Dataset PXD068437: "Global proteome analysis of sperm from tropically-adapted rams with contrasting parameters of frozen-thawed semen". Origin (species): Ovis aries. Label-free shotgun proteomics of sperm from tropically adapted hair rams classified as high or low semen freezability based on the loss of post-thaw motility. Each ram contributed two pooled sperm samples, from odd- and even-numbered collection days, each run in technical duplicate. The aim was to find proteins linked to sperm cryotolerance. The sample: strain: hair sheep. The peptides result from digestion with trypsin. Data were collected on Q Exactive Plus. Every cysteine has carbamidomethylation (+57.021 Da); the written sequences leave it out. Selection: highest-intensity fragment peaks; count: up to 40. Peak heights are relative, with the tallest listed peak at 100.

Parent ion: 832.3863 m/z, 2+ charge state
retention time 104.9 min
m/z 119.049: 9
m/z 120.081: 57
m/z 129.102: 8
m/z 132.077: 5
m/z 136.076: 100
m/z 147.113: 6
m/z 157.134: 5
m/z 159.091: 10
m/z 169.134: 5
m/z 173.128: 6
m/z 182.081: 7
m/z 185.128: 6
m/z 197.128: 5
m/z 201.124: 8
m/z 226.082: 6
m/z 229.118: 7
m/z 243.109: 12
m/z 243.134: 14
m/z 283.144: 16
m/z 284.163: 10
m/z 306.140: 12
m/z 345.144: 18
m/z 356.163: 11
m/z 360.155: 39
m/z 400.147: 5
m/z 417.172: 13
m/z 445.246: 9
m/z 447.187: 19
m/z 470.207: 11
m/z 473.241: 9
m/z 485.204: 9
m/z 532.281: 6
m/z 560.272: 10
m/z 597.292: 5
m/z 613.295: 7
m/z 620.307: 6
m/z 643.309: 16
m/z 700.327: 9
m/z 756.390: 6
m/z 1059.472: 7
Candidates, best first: {"SSNQPVSPFDIFYY": "very likely"}
Modifications: none | Chemical formula: C79H106N16O24 | Explained intensity: 66% | Bonds covered: 6 of 13 | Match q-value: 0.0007 | Protein's organism: Ovis aries | Observed mass: 1662.758 Da
Fragment matches:
120.081 → immonium F
136.076 → immonium Y
169.134 → int PV-CO
182.081 → y1
197.128 → int PV
201.124 → int DI-CO
229.118 → int DI
243.109 → int NQ
345.144 → y2
360.155 → int PFD
400.147 → b4-NH3
417.172 → b4
447.187 → int SPFD
473.241 → int PFDI
613.295 → b6
620.307 → int PFDIF
643.309 → int PVSPFD
700.327 → b7
1059.472 → b10